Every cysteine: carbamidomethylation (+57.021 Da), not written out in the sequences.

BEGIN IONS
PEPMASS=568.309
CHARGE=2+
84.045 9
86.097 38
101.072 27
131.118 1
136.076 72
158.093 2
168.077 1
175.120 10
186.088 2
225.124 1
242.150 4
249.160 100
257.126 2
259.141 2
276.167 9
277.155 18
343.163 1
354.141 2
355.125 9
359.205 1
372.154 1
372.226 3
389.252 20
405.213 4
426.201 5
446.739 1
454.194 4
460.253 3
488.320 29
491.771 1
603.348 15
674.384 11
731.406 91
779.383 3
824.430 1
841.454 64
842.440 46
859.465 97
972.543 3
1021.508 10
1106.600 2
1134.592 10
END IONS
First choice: YIQGADVLTR
ID confidence: 0.99
PTMs: none | Calculated mass: 1134.6033 Da | Backbone bonds with an ion: 9 of 9 | Neutral mass: 1134.603 Da
Ions assigned: 249.16 a2, 859.47 y8, 731.41 y7, 136.08 imm Y, 841.45 y8-H2O, 842.44 b8-H2O, 86.10 imm L/I, 488.32 y4, 101.07 imm Q, 389.25 y3, 277.16 b2, 603.35 y5, 674.38 y6, 175.12 y1, 276.17 y2, 84.05 imm Q-NH3, 242.15 int. IQ, 405.21 b3, 972.54 y9, 372.23 y3-NH3, 186.09 int. QG, 259.14 b2-H2O, 257.13 int. QGA, 158.09 y1-NH3, 372.15 int. QGAD, 343.16 int. GADV

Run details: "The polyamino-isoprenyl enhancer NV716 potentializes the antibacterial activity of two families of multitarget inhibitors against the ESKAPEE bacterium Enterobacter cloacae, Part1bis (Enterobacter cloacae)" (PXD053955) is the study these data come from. The specimen is from Enterobacter cloacae. Experimental condition: strain: ATCC 23355; material: cell lysate; extract: streptavidin enrichment of click-labelled proteins. For digestion, trypsin was used. MS/MS acquired on Q Exactive Plus. Where isotope peaks gave a fragment's charge, it was converted to its singly charged m/z.